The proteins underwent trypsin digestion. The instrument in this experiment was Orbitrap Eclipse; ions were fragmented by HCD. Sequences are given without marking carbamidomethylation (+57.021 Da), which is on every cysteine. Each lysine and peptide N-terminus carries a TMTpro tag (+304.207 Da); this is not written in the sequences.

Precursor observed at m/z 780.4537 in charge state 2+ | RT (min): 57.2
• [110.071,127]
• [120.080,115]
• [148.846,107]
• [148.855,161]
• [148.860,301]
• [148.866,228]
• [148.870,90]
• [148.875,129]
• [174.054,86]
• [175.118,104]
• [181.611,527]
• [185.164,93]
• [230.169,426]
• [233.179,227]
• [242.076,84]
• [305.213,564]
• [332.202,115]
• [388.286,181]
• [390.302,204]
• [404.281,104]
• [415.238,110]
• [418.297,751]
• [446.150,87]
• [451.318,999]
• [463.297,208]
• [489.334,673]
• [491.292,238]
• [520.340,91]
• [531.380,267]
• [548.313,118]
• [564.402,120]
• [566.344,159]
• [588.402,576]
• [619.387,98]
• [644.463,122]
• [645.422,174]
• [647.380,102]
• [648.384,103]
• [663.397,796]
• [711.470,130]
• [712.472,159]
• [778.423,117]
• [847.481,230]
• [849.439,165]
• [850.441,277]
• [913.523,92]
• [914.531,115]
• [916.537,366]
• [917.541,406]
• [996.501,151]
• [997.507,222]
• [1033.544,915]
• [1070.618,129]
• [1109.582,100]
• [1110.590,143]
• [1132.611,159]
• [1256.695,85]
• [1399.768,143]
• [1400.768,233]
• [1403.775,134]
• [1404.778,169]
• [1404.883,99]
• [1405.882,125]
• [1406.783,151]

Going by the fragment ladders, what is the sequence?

For the precursor at m/z 780.4537 in charge state 2+, the neutral mass is 1558.893 Da.

For the y series, read from the C-terminus and start from water plus a proton (19.018):
y1 451.318: +432.300 = K(+304.21)
y2 564.402: +113.084 = L/I
y3 711.470: +147.068 = F
y5 913.523: +202.053 = possibly D + S (order not shown)
What remains between the final y ion and the whole peptide (MH+)? 646.38 = possibly R + W, after taking off the terminal +304.21 (order not shown)

b series, N-terminal residue first, counted from a proton (1.007):
b1 491.292: +490.285 = W with the terminal +304.21
b2 548.313: +57.021 = G
b3 647.380: +99.067 = V
b5 849.439: +202.059 = possibly A + M, or D + S (order not shown)
b6 996.501: +147.062 = F
b7 1109.582: +113.081 = L/I
Going from the last b ion to the whole peptide (MH+ minus water): 432.31 = K(+304.21)

These singly charged ions give only part of the sequence: WGV(202.059 Da)FLK. L is written for L/I.

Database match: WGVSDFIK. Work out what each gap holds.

202.059 Da is SD, whose residues add up to 202.059.
Peptide mass: 1558.900 Da (calculated).

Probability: 99%
Assigned peaks: y1 (451.32), y2 (564.40), y3 (711.47), y5 (913.52), b1 (491.29), b2 (548.31), b3 (647.38), b5 (849.44), b6 (996.50), b7 (1109.58), a1 (463.30), a3 (619.39), immonium F (120.08), cleaved tag (305.21)